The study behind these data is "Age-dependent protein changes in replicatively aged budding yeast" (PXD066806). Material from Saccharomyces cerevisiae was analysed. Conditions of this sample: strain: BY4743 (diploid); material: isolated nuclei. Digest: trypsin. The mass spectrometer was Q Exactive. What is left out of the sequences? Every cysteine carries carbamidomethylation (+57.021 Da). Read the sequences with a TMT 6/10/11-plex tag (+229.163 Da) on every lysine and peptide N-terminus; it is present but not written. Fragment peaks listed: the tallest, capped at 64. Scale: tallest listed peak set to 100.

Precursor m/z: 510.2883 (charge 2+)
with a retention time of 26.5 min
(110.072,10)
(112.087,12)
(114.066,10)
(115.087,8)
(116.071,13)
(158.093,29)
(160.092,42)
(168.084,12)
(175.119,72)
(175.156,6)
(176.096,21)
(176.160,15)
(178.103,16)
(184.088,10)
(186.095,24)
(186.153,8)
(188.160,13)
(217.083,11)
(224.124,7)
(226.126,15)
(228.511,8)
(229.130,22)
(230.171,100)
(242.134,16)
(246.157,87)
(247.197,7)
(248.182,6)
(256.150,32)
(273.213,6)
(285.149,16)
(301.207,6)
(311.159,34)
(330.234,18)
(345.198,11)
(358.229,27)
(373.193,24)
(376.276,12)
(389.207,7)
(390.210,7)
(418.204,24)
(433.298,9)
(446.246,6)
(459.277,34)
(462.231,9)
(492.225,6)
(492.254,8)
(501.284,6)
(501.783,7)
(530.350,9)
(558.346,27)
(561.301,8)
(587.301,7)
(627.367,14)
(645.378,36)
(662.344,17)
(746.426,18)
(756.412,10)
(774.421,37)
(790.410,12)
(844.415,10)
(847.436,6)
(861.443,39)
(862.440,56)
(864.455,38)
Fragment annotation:
m/z 175.119: y1+
m/z 246.157: y2+
m/z 462.231: y4+
m/z 561.301: y5+
m/z 662.344: y6+
m/z 358.229: b1+
m/z 459.277: b2+
m/z 558.346: b3+
m/z 645.378: b4+
m/z 774.421: b5+
m/z 158.093: y1-NH3+
m/z 229.130: y2-NH3+
m/z 627.367: b4-H2O+
m/z 756.412: b5-H2O+
m/z 330.234: a1+
m/z 530.350: a3+
m/z 746.426: a5+
m/z 501.284: parent-H2O++
m/z 112.087: imm(R-NH3)
m/z 230.171: whole tag
m/z 501.783: parent-H2O++ isotope
First choice: QTVSEAR
Confidence: 0.99
Other contenders: nothing close
Mods: only the fixed ones
Calculated mass: 1018.5610 Da
Share of listed intensity explained: 48%
Bonds covered: 6 of 6
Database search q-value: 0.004
Source protein: Plasma membrane ATPase 1 (PMA1, P05030)
Protein positions: 542-548
Protein's organism: Saccharomyces cerevisiae
Precursor neutral mass: 1018.562 Da
Cleavage: one end was not made by the enzyme
Order not shown by the fragments: none